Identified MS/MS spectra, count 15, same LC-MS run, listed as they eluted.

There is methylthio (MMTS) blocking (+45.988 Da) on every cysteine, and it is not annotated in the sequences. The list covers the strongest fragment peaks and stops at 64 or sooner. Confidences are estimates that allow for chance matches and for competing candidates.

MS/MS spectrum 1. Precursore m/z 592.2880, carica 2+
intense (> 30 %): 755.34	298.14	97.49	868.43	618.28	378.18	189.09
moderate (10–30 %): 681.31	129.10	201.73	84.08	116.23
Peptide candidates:
- DTVLHDNNQK [highly likely, 90%]
Identified fragments:
| m/z | ion |
|---|---|
| 84.08 | Imm-K-NH3 |
| 129.10 | y1-H2O |
| 189.09 | a2 |
| 298.14 | b3-H2O |
| 378.18 | y6++ |
| 618.28 | y5 |
| 681.31 | b6 |
| 755.34 | y6 |
| 868.43 | y7 |

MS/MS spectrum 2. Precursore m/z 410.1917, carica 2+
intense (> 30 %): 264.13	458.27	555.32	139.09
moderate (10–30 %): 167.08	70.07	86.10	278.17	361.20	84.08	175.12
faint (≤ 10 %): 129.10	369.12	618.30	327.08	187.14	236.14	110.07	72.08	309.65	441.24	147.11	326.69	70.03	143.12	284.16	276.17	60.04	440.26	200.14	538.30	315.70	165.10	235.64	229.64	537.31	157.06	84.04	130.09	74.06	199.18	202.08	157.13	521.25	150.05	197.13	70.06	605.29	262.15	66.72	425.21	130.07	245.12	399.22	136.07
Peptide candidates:
- SNPMNTR [highly likely, 90%]
Identified fragments:
| m/z | ion |
|---|---|
| 60.04 | a1 |
| 70.07 | Imm-P |
| 74.06 | Imm-T |
| 175.12 | y1 |
| 202.08 | b2 |
| 276.17 | y2 |
| 309.65 | y5++ |
| 521.25 | y4 |
| 618.30 | y5 |

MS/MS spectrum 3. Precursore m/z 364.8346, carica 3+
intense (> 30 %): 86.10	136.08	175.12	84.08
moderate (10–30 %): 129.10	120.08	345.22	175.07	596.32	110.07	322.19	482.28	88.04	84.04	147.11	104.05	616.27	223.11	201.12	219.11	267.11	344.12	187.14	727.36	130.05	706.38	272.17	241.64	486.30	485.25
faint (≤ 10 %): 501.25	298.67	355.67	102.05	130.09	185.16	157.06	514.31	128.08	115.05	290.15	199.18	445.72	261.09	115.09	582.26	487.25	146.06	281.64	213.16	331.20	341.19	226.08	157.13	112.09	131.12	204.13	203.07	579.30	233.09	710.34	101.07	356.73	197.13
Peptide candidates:
- DSYMNHGLR [almost certain, 99%]
Identified fragments:
| m/z | ion |
|---|---|
| 86.10 | Imm-L/I |
| 88.04 | a1 |
| 104.05 | Imm-M |
| 110.07 | Imm-H |
| 112.09 | Imm-R-NH3 |
| 136.08 | Imm-Y |
| 175.07 | a2 |
| 175.12 | y1 |
| 203.07 | b2 |
| 241.64 | y4++ |
| 290.15 | y5-NH3++ |
| 298.67 | y5++ |
| 345.22 | y3 |
| 355.67 | y6-NH3++ |
| 445.72 | y7++ |
| 482.28 | y4 |
| 579.30 | y5-NH3 |
| 596.32 | y5 |
| 710.34 | y6-NH3 |
| 727.36 | y6 |

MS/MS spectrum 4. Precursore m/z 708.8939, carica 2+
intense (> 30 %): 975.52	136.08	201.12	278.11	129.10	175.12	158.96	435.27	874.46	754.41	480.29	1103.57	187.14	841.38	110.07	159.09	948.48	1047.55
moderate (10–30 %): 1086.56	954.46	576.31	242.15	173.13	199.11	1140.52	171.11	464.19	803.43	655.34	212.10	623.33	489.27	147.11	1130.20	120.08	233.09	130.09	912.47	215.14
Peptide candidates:
- LSIQTANLSSLNR [almost certain, 99%]
Identified fragments:
| m/z | ion |
|---|---|
| 173.13 | a2 |
| 175.12 | y1 |
| 201.12 | b2 |
| 489.27 | y4 |
| 576.31 | y5 |
| 803.43 | y7 |
| 874.46 | y8 |
| 975.52 | y9 |
| 1086.56 | y10-NH3 |
| 1103.57 | y10 |

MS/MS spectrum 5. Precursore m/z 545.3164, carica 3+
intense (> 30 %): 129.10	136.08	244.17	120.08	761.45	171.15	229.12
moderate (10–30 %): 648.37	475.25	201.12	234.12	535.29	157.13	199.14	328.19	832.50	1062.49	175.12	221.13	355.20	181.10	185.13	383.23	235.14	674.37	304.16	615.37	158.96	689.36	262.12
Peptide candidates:
- NFTKPTIALLYQPK [almost certain, 99%]
Identified fragments:
| m/z | ion |
|---|---|
| 120.08 | Imm-F |
| 129.10 | y1-H2O |
| 136.08 | Imm-Y |
| 157.13 | int. IA-CO |
| 185.13 | int. IA |
| 234.12 | a2 |
| 244.17 | y2 |
| 262.12 | b2 |
| 355.20 | y3-NH3 |
| 383.23 | int. PTIA |
| 535.29 | y4 |
| 648.37 | y5 |
| 689.36 | b6 |
| 761.45 | y6 |
| 832.50 | y7 |

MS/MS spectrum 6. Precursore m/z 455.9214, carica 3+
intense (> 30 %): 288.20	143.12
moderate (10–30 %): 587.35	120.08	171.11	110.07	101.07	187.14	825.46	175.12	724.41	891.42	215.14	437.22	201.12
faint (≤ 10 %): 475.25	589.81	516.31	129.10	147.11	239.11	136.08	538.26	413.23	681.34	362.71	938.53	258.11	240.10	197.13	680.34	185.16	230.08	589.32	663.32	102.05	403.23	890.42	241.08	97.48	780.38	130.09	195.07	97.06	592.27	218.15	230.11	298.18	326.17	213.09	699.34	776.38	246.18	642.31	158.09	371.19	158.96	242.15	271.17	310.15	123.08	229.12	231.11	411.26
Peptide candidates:
- GLQEITHALDIR [almost certain, 99%]
Identified fragments:
| m/z | ion |
|---|---|
| 101.07 | Imm-Q |
| 102.05 | Imm-E |
| 110.07 | Imm-H |
| 143.12 | a2 |
| 158.09 | y1-NH3 |
| 171.11 | b2 |
| 175.12 | y1 |
| 187.14 | int. IT-CO |
| 197.13 | int. IT-H2O |
| 201.12 | int. LD-CO |
| 215.14 | int. IT |
| 229.12 | int. LD |
| 230.11 | int. QE-CO |
| 239.11 | int. TH |
| 240.10 | int. QE-H2O |
| 242.15 | int. LQ |
| 258.11 | int. QE |
| 271.17 | a3 |
| 288.20 | y2 |
| 310.15 | int. THA |
| 362.71 | y6++ |
| 371.19 | int. LQE |
| 403.23 | y3 |
| 413.23 | y7++ |
| 437.22 | int. HALD |
| 516.31 | y4 |
| 587.35 | y5 |
| 589.32 | y10-H2O++ |
| 589.81 | y10-NH3++ |
| 724.41 | y6 |
| 825.46 | y7 |
| 938.53 | y8 |

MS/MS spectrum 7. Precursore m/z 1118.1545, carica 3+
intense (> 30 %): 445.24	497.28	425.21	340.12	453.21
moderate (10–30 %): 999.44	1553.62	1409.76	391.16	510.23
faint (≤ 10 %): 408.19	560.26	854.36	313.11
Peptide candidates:
- (pyro)-QNNIGEQSMQELPEDQIEHEM(ox)EAIDPSNK [highly likely, 90%]
Identified fragments:
| m/z | ion |
|---|---|
| 340.12 | b3 |
| 425.21 | a4 |
| 445.24 | y4 |
| 453.21 | b4 |
| 510.23 | b5 |
| 560.26 | y5 |
| 854.36 | b8 |
| 999.44 | y17++ |

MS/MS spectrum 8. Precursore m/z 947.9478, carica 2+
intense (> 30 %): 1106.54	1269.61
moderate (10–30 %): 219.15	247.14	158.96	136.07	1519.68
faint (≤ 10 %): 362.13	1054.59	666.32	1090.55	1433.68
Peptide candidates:
- FVESYYPTIENEFTR [highly likely, 90%]
Identified fragments:
| m/z | ion |
|---|---|
| 136.07 | Imm-Y |
| 219.15 | a2 |
| 247.14 | b2 |
| 666.32 | y5 |
| 1106.54 | y9 |
| 1269.61 | y10 |

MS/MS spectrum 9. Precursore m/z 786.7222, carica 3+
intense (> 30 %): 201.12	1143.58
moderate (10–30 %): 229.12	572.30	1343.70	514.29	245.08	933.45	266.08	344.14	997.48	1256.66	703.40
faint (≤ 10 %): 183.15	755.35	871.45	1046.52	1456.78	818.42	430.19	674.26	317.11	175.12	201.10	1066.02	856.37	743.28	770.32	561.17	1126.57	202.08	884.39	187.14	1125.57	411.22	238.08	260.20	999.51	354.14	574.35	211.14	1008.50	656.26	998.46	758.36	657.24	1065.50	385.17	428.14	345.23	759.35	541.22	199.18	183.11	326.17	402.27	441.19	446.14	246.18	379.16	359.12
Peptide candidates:
- DIDENSDLLSIPIDDEGKELK [almost certain, 99%]
Identified fragments:
| m/z | ion |
|---|---|
| 183.15 | int. IP-CO |
| 201.12 | a2 |
| 202.08 | int. NS |
| 211.14 | int. IP |
| 229.12 | b2 |
| 245.08 | int. DE |
| 260.20 | y2 |
| 317.11 | int. NSD |
| 326.17 | int. PID |
| 344.14 | b3 |
| 359.12 | int. DEN |
| 430.19 | int. NSDL |
| 441.19 | int. PIDD |
| 572.30 | y10++ |
| 574.35 | y5 |
| 656.26 | b6-H2O |
| 657.24 | b6-NH3 |
| 674.26 | b6 |
| 703.40 | y6 |
| 818.42 | y7 |
| 933.45 | y8 |
| 1046.52 | y9 |
| 1125.57 | y10-H2O |
| 1126.57 | y10-NH3 |
| 1143.58 | y10 |
| 1256.66 | y11 |
| 1343.70 | y12 |
| 1456.78 | y13 |

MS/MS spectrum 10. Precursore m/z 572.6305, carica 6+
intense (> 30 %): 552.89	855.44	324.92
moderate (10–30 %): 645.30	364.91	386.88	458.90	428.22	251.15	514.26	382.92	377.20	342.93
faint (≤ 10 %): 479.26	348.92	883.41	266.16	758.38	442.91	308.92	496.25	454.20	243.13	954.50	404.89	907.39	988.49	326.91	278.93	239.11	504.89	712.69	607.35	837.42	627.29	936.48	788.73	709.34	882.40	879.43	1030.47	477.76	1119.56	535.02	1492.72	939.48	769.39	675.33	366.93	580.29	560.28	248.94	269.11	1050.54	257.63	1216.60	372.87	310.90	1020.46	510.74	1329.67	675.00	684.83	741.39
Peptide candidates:
- DLLHKPEYYGIKPEWIDHEIVPIMHTEK [highly likely, 90%]
Identified fragments:
| m/z | ion |
|---|---|
| 257.63 | y4++ |
| 377.20 | y3 |
| 428.22 | y7++ |
| 477.76 | y8++ |
| 479.26 | b4 |
| 496.25 | y4-H2O |
| 514.26 | y4 |
| 580.29 | b9++ |
| 607.35 | b5 |
| 627.29 | y5-H2O |
| 645.30 | y5 |
| 709.34 | int. PIMHTE |
| 758.38 | y6 |
| 788.73 | b19+++ |
| 837.42 | y7-H2O |
| 855.44 | y7 |
| 954.50 | y8 |
| 1216.60 | b10 |
| 1329.67 | b11 |

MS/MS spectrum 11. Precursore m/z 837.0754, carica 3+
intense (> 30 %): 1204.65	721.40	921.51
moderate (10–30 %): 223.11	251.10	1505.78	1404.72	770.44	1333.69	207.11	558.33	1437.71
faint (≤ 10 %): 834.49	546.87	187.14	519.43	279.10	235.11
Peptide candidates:
- YSFSSSPTFTAEPWSIYTGRPK [highly likely, 90%]
Identified fragments:
| m/z | ion |
|---|---|
| 207.11 | int. SF-CO |
| 223.11 | a2 |
| 235.11 | int. SF |
| 251.10 | b2 |
| 558.33 | y5 |
| 721.40 | y6 |
| 834.49 | y7 |
| 921.51 | y8 |
| 1204.65 | y10 |
| 1333.69 | y11 |
| 1404.72 | y12 |
| 1505.78 | y13 |

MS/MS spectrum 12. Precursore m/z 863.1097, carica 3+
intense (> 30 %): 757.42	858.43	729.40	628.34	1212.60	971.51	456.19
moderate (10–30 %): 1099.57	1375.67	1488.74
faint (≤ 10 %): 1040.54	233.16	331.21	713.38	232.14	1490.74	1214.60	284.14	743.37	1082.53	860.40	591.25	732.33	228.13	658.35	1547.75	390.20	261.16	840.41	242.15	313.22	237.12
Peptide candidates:
- RLEASTVPWGDYLQLETPAEVGR [almost certain, 99%]
Identified fragments:
| m/z | ion |
|---|---|
| 232.14 | y2 |
| 242.15 | int. LQ |
| 284.14 | int. PW |
| 331.21 | y3 |
| 456.19 | int. PWGD |
| 628.34 | y6 |
| 658.35 | b6 |
| 729.40 | y7 |
| 732.33 | int. PWGDYL |
| 757.42 | b7 |
| 840.41 | y8-H2O |
| 858.43 | y8 |
| 971.51 | y9 |
| 1040.54 | b9 |
| 1082.53 | y10-NH3 |
| 1099.57 | y10 |
| 1212.60 | b11 |
| 1375.67 | b12 |
| 1488.74 | b13 |
| 1490.74 | y13 |
| 1547.75 | y14 |

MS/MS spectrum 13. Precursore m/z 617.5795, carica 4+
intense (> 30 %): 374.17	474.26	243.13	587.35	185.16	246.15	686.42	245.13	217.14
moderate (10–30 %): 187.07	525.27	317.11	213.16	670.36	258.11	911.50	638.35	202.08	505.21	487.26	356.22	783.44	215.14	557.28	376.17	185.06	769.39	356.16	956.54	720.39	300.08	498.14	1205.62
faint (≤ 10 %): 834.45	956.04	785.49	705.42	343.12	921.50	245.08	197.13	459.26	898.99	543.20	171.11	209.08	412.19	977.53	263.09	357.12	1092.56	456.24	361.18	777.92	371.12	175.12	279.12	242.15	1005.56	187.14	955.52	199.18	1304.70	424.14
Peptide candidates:
- SNDAAVLEILHVLDKEFVPTEK [almost certain, 99%]
Identified fragments:
| m/z | ion |
|---|---|
| 185.06 | b2-NH3 |
| 202.08 | b2 |
| 242.15 | int. AAV |
| 258.11 | int. DAA |
| 300.08 | b3-NH3 |
| 317.11 | b3 |
| 356.22 | int. LEI |
| 371.12 | b4-NH3 |
| 456.24 | y4-H2O |
| 474.26 | y4 |
| 720.39 | y6 |
| 777.92 | y13++ |
| 834.45 | y14++ |
| 898.99 | y15++ |
| 955.52 | y16++ |
| 977.53 | y8 |
| 1092.56 | y9 |
| 1205.62 | y10 |
| 1304.70 | y11 |

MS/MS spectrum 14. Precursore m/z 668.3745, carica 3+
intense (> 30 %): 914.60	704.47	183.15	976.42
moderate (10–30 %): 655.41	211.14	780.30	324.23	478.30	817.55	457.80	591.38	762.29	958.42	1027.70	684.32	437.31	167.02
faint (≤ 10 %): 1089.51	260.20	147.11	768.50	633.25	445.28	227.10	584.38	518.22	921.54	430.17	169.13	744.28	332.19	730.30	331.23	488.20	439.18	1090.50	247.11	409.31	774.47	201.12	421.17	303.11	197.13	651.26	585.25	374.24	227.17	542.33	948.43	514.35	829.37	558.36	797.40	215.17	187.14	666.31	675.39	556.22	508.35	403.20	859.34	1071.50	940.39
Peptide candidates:
- EYKDDEPVLPILLFALK [almost certain, 99%]
Identified fragments:
| m/z | ion |
|---|---|
| 147.11 | y1 |
| 169.13 | int. PV-CO |
| 183.15 | int. LP-CO |
| 197.13 | int. PV |
| 211.14 | int. LP |
| 227.10 | int. EP |
| 227.17 | int. IL |
| 260.20 | y2 |
| 324.23 | int. LPI |
| 331.23 | y3 |
| 332.19 | int. LFA |
| 374.24 | int. LLF |
| 403.20 | b3-H2O |
| 430.17 | b7-H2O++ |
| 437.31 | int. LPIL |
| 439.18 | b7++ |
| 445.28 | int. LLFA |
| 457.80 | y8++ |
| 478.30 | y4 |
| 488.20 | int. KDDE |
| 514.35 | y9++ |
| 518.22 | b4-H2O |
| 584.38 | int. PILLF |
| 591.38 | y5 |
| 633.25 | b5-H2O |
| 651.26 | b5 |
| 655.41 | int. PILLFA |
| 704.47 | y6 |
| 762.29 | b6-H2O |
| 780.30 | b6 |
| 817.55 | y7 |
| 859.34 | b7-H2O |
| 914.60 | y8 |
| 948.43 | a8 |
| 958.42 | b8-H2O |
| 976.42 | b8 |
| 1071.50 | b9-H2O |
| 1089.51 | b9 |

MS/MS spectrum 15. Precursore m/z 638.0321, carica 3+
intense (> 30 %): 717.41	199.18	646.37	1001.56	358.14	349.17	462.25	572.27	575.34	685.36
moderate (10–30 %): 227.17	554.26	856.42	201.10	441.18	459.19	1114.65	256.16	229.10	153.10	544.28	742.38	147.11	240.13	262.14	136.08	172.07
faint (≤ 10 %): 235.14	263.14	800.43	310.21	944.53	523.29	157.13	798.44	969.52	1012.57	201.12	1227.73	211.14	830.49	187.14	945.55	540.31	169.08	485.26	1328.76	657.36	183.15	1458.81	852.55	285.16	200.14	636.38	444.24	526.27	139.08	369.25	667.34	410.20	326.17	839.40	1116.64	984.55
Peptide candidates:
- IIPMETLIGNIAAILSDK [almost certain, 99%]
Identified fragments:
| m/z | ion |
|---|---|
| 147.11 | y1 |
| 172.07 | int. GN |
| 183.15 | int. IP-CO |
| 199.18 | a2 |
| 201.10 | int. PM-CO |
| 201.12 | int. LS |
| 211.14 | int. IP |
| 227.17 | b2 |
| 229.10 | int. PM |
| 256.16 | int. IAA |
| 262.14 | y2 |
| 285.16 | int. IGN |
| 349.17 | y3 |
| 358.14 | int. PME |
| 369.25 | int. IAAI |
| 444.24 | y4-H2O |
| 459.19 | int. PMET |
| 462.25 | y4 |
| 572.27 | int. PMETL |
| 575.34 | y5 |
| 646.37 | y6 |
| 657.36 | a6 |
| 667.34 | b6-H2O |
| 685.36 | b6 |
| 717.41 | y7 |
| 798.44 | b7 |
| 830.49 | y8 |
| 944.53 | y9 |
| 1001.56 | y10 |
| 1114.65 | y11 |
| 1227.73 | y12 |
| 1328.76 | y13 |

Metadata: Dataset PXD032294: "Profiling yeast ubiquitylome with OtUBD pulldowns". The sample comes from Saccharomyces cerevisiae. Sample details: material: whole cell lysate, affinity pulldown eluate; medium: YPD; time: mid-exponential phase. Cleaved with trypsin. The spectra were recorded on Q Exactive.